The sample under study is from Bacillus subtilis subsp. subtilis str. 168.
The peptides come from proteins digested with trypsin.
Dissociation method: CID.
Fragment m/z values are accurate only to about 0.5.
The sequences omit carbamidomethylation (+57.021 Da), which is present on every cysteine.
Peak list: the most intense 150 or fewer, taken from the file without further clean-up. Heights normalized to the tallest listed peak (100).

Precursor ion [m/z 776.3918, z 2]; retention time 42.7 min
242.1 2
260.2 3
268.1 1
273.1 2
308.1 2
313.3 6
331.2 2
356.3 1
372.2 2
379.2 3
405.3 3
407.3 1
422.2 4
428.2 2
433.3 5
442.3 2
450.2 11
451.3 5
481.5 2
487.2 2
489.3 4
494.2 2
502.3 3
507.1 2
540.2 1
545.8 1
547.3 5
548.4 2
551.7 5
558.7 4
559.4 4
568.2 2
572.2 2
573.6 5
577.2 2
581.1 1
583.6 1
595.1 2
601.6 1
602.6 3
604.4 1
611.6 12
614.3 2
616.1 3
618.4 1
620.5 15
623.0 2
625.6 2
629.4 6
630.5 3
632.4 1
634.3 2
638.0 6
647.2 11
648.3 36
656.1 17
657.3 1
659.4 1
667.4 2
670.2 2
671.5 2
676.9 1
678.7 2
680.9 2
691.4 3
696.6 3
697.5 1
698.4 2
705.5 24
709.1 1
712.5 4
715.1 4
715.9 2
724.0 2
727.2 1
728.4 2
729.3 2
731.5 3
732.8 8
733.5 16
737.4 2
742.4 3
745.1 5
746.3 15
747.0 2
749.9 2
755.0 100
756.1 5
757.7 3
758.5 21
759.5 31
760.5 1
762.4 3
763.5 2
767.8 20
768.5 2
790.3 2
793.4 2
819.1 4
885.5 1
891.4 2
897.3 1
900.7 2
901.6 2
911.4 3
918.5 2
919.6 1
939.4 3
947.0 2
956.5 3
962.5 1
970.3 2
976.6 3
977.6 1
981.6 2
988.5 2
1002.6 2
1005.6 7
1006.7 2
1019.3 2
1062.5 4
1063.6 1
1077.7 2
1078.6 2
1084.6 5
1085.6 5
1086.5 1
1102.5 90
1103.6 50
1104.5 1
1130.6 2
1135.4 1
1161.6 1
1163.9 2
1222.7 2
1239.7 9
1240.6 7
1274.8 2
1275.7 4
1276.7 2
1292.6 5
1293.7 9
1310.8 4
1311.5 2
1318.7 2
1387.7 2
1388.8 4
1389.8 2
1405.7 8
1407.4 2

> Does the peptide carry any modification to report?
Reportable modification: yes; carbamylation on the N-terminus.

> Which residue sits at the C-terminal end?
The residue is lysine (K).

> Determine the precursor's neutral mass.
In daltons, 1550.769, from (m/z − 1.00728) × 2.

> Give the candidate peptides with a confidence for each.
[+43.0058]-VVAHPNEQSGTELK
Estimated confidence: high
Alternatives: n/a

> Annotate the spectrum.
y2 260.2 | b3 313.3 | a4 422.2 | b4 450.2 | y11-H2O²⁺ 611.6 | y11²⁺ 620.5 | y12²⁺ 656.1 | y13²⁺ 705.5 | prec-H2O²⁺ 767.8 | b8 918.5 | b8 13C 919.6 | b10 1062.5 | b10 13C 1063.6 | y10-H2O 1084.6 | y10-NH3 1085.6 | y10-NH3 13C 1086.5 | y10 1102.5 | y10 13C 1103.6 | y11-NH3 1222.7 | y11 1239.7 | y11 13C 1240.6 | b12-NH3 1275.7 | b12-NH3 13C 1276.7 | y12-NH3 1293.7 | y12 1310.8 | b13-H2O 1387.7 | b13-NH3 1388.8 | b13-NH3 13C 1389.8 | b13 1405.7

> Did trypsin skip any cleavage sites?
The peptide contains none.

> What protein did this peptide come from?
Methyl-accepting chemotaxis protein McpA (mcpA, P39214), residues 212 to 225.

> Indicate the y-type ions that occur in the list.
y2, y10, y11, y12 and y13.

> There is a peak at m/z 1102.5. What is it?
The ion at m/z 1102.5 is y10, corresponding to the last 10 residues (PNEQSGTELK), charge 1+.